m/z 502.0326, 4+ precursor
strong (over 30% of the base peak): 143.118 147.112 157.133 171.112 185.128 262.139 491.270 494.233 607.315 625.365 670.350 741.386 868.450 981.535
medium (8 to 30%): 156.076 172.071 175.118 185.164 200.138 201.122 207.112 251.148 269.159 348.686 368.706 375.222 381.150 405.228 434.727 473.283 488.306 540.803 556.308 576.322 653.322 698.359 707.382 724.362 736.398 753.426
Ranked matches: {"AKADLGNALAVLDQHLLDK": "99%"}
Chemical formula: C88H149N25O28
Monoisotopic mass: 2004.1004 Da
Precursor error: +0.5 ppm
Matched intensity: 78%
Observed mass: 2004.101 Da
Explained peaks: 143.118 internal-LG-CO, 147.112 y1, 157.133 internal-AL-CO, 171.112 internal-LG, 172.071 internal-GN, 185.128 internal-AL, 200.138 b2, 251.148 internal-HL, 262.139 y2, 368.706 y6-NH3(2+), 375.222 y3, 381.150 internal-DQH, 434.727 y7(2+), 488.306 y4, 491.270 y8(2+), 494.233 internal-LDQH, 540.803 y9(2+), 556.308 b6, 576.322 y10(2+), 625.365 y5, 653.322 b7-NH3, 670.350 b7, 724.362 b8-NH3, 736.398 y6-NH3, 741.386 b8, 753.426 y6, 868.450 y7, 981.535 y8

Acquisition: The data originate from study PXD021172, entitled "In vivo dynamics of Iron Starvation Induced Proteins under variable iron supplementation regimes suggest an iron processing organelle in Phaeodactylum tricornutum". Species: Phaeodactylum tricornutum. Sample details: material: cells. Protein cleavage by trypsin. Instrument used: Q Exactive Plus.